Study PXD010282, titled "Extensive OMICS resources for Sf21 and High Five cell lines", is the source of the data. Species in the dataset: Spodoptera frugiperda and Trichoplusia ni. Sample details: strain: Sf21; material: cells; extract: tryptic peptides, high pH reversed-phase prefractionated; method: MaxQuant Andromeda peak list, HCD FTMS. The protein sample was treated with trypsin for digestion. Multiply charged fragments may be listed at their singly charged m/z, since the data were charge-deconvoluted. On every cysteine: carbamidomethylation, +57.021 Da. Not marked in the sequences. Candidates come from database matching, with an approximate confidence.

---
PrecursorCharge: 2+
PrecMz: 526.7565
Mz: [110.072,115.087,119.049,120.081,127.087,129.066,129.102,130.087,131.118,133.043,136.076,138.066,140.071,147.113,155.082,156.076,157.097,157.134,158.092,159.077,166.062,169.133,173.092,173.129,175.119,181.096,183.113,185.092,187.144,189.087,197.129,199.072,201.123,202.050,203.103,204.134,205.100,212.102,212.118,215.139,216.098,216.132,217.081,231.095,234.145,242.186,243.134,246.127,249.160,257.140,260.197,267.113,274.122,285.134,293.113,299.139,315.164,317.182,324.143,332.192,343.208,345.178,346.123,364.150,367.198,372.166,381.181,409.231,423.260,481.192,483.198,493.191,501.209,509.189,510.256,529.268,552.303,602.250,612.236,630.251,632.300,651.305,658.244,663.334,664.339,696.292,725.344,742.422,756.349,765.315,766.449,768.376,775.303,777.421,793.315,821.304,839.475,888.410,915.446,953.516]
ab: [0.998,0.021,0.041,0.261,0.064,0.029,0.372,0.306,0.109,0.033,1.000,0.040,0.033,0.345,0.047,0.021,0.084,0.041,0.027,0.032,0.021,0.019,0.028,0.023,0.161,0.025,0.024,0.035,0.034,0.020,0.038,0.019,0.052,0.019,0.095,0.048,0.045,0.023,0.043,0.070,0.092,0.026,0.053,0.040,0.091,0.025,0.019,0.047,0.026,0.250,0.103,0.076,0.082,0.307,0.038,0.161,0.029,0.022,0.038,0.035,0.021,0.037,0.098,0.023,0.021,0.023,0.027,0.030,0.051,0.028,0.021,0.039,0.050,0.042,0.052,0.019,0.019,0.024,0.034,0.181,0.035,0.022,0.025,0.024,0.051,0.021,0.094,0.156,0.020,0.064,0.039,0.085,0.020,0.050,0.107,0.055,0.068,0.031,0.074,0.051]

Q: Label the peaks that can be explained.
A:
147.11  y1
260.20  y2
423.26  y3
552.30  y4
768.38  y6
915.45  y7
285.13  b2
372.17  b3
501.21  b4
630.25  b5
793.32  b6
129.10  y1-H2O
130.09  y1-NH3
242.19  y2-H2O
663.33  y5-H2O
483.20  b4-H2O
612.24  b5-H2O
775.30  b6-H2O
257.14  a2
765.32  a6
189.09  internal SE-CO
199.07  internal SE-H2O
217.08  internal SE
293.11  internal EY
346.12  internal SEE
364.15  internal FSE
493.19  internal FSEE
509.19  internal SEEY
110.07  imm. H
120.08  imm. F
136.08  imm. Y

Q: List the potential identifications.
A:
  HFSEEYLK, probability 0.99

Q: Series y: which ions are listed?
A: y1, y2, y3, y4, y6 and y7.

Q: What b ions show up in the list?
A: b2, b3, b4, b5 and b6.